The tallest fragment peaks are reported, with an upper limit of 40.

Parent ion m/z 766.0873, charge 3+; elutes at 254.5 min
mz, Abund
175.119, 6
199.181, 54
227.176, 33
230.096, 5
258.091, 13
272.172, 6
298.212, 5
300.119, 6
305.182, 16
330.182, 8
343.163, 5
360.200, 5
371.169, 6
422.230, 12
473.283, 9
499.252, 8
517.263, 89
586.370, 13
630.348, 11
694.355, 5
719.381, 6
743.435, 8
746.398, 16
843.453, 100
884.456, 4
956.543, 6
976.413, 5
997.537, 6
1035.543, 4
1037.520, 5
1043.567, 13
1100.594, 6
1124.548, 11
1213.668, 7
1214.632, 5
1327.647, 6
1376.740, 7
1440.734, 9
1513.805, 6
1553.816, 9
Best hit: ILATN(deam)GVIHYIDELLIPDSAK
Confidence in the match: confident
Modifications: deamidation on N5; Calculated monoisotopic mass: 2295.2362 Da; Mass error: +1.7 ppm; Intensity explained: 50%; Bond coverage: 11 of 20; Protein: Transforming growth factor-beta-induced protein ig-h3 (TGFBI, Q15582); Position in protein: 357-377; Taxon: Homo sapiens; Precursor neutral mass: 2295.240 Da; Residues the ladder does not order: T4-I8, D12-E13, P17-D18, S19-K21
Fragment assignments: 305.18 y3 | 517.26 y5 | 630.35 y6 | 743.44 y7 | 1100.59 y10 | 1213.67 y11 | 1376.74 y12 | 1513.81 y13 | 1035.54 y19^2 | 227.18 b2 | 298.21 b3 | 1440.73 b13 | 1553.82 b14 | 499.25 y5-H2O | 199.18 a2 | 300.12 internal PDS

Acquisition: The sample was prepared from Homo sapiens. Conditions of this sample: material: colon mucosa biopsy (sigmoid); clinical group: healthy control; method: nanoLC C18, Q Exactive Plus, positive DDA, label-free. For these spectra the fragmentation method was HCD.